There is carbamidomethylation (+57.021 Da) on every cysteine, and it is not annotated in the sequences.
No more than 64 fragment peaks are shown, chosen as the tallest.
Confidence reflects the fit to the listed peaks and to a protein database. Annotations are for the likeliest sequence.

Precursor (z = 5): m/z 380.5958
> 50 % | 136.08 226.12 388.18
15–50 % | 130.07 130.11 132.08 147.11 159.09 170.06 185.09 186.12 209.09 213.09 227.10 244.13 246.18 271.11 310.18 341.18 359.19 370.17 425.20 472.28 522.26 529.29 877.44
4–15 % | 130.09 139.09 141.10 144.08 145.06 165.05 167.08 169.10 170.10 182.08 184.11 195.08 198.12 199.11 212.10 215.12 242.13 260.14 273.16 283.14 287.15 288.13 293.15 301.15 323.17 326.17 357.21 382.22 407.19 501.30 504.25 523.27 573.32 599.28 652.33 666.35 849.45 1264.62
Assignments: {"imm(Y)": 136.08, "b2": 145.06, "y1": 182.08, "internal PAG": 226.12, "b3": 273.16, "y2-NH3": 293.15, "internal GKD": 301.15, "y2": 310.18, "internal LPD": 326.17, "internal KDP": 341.18, "b4-H2O": 370.17, "internal RPAG": 382.22, "b4": 388.18, "y3-H2O": 407.19, "y3": 425.20, "y4-H2O": 504.25, "y4": 522.26, "b6": 599.28, "internal PNHFR": 652.33, "b12": 1264.62}
Interpretation: SGKDPNHFRPAGLPDKY
Estimated confidence: 99%
Close rivals: nothing close
Mods: none | Elemental formula: C85H127N25O25 | Calculated monoisotopic mass: 1897.9435 Da | Precursor mass error: -0.5 ppm | Backbone bonds with an ion: 9 of 16 | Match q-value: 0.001 | Residues the ladder does not order: S1-G2, P5-N6, H7-G12

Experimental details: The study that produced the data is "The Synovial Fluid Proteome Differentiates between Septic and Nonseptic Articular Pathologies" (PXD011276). Taxonomy: Equus caballus. Conditions of this sample: material: synovial fluid; health: healthy; collection: post mortem, abattoir; extract: ProteoMiner low-abundance protein enrichment, on-bead tryptic digest. Digest: trypsin. The instrument was Q Exactive.